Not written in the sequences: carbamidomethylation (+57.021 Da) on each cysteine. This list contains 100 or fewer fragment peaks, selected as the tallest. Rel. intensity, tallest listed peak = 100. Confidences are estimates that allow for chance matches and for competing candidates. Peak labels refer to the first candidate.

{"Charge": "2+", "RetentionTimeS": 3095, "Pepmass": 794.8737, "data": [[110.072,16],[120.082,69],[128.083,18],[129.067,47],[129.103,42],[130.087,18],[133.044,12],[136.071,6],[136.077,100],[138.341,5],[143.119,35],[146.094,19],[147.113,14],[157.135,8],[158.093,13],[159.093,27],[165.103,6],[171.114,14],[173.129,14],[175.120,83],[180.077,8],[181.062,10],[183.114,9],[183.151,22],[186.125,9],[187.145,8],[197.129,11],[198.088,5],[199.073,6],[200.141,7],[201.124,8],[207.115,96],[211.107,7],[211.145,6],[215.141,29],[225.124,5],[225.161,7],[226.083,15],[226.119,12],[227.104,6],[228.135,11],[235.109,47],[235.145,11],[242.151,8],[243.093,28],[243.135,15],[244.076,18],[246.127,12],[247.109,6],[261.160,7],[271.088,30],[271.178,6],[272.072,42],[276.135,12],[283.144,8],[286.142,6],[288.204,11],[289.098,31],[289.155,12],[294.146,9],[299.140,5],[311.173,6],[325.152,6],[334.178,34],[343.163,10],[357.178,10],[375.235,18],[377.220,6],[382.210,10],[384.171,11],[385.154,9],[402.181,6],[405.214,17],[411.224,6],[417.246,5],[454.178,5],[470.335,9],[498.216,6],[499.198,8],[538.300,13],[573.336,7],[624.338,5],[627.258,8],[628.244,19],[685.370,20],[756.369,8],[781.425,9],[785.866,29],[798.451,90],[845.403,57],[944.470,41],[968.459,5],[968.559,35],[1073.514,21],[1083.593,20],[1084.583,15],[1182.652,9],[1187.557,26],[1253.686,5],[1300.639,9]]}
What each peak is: 175.120 = y1, 288.204 = y2, 375.235 = y3, 538.300 = y4, 685.370 = y5, 845.403 = y6, 944.470 = y7, 1073.514 = y8, 1187.557 = y9, 1300.639 = y10, 289.098 = b2, 402.181 = b3, 158.093 = y1-NH3, 271.178 = y2-NH3, 271.088 = b2-H2O, 272.072 = b2-NH3, 384.171 = b3-H2O, 385.154 = b3-NH3, 498.216 = b4-H2O, 499.198 = b4-NH3, 627.258 = b5-H2O, 628.244 = b5-NH3, 785.866 = prec-H2O²⁺, 325.152 = int(NEV-H2O), 343.163 = int(NEV), 357.178 = int(LNE), 120.082 = F immonium, 133.044 = C(cam) immonium, 136.077 = Y immonium
Assignment: QCLNEVCFYSLR, 99%
Intensity explained: 40% | Backbone bonds with an ion: 10 of 11 | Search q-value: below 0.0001 | Residues the ladder does not order: Q1-C2

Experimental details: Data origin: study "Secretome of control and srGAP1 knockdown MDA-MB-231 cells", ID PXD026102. Taxon: Homo sapiens. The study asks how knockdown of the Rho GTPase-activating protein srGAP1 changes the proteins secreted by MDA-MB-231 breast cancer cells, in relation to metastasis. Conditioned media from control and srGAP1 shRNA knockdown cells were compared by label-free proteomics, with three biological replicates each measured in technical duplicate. The digest was prepared with trypsin. Spectra from Q Exactive HF.